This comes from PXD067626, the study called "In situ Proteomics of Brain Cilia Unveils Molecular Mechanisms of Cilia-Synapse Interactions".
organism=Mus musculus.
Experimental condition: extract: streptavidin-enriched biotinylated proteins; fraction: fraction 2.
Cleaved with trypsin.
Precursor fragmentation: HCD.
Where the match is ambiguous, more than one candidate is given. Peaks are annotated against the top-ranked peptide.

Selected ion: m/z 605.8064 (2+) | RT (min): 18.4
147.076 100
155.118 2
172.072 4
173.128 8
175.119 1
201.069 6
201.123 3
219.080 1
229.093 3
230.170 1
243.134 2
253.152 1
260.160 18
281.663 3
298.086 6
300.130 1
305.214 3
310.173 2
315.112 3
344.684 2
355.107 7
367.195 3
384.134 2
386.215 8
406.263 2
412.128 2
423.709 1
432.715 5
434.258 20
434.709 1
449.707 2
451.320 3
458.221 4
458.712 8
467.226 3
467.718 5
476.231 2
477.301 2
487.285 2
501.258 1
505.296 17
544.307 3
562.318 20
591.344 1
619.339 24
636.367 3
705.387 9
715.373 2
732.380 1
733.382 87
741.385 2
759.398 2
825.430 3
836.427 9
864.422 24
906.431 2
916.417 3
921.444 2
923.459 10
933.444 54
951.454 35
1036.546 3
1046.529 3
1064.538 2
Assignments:
| m/z | ion |
|---|---|
| 147.076 | y1 |
| 733.382 | b5 |
| 933.444 | b7-H2O |
| 951.454 | b7 |
| 864.422 | b6 |
| 619.339 | b4 |
| 562.318 | b3 |
| 434.258 | b1 |
| 260.160 | y2 |
| 505.296 | b2 |
| 923.459 | a7 |
| 836.427 | a6 |
| 705.387 | a5 |
| 173.128 | int. SI-CO |
| 201.069 | int. MS-H2O |
| 172.072 | int. GN |
| 1046.529 | b8-H2O |
| 1036.546 | a8 |
| 229.093 | int. GGN |
| 544.307 | b3-H2O |
| 305.214 | cleaved tag |
| 201.123 | int. SI |
| 1064.538 | b8 |
| 487.285 | b2-H2O |
| 406.263 | a1 |
| 243.134 | y2-NH3 |
| 477.301 | a2 |
| 715.373 | b5-H2O |
| 219.080 | int. MS |
| 300.130 | int. AGGN |
| 591.344 | a4 |
Sequences that fit:
- (tmtpro)-EAGGNMSIQ - 99%
Theoretical neutral mass: 1209.5984 Da
Error: -0.1 ppm
Matched intensity: 83%
Backbone bonds with an ion: 8 of 8
Source protein: Propionyl-CoA carboxylase alpha chain, mitochondrial (Pcca, Q91ZA3)
Termini: one end was not made by the enzyme